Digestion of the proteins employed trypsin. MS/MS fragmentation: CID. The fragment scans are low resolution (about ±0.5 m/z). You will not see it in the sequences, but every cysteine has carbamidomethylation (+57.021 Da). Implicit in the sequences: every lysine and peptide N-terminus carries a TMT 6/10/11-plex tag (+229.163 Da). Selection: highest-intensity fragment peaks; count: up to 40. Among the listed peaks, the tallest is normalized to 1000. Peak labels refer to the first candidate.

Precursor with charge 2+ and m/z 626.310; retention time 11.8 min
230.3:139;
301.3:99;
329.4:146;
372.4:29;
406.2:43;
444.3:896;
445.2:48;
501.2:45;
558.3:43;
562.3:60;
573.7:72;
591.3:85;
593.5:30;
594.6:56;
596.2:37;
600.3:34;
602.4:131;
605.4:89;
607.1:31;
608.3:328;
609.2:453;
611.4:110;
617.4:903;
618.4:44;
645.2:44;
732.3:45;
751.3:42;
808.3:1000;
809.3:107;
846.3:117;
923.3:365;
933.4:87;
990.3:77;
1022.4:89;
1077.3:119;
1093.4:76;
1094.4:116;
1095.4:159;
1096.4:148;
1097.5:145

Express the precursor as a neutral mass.
1250.605 Da, obtained as 2 × (m/z − 1.00728).

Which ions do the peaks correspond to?
- y4, 406.2
- y6, 607.1
- y8, 751.3
- y9, 808.3
- y10, 923.3
- b1, 329.4
- b2, 444.3
- b3, 501.2
- b4, 558.3
- b5, 645.2
- b6, 732.3
- b7, 846.3
- b8, 933.4
- b9, 990.3
- b10, 1077.3
- a1, 301.3
- precursor-H2O²⁺, 617.4
- b2 M+1, 445.2
- y9 M+1, 809.3

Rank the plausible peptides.
VDGGSSNSGSR - very high, 99%

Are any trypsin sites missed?
It has none.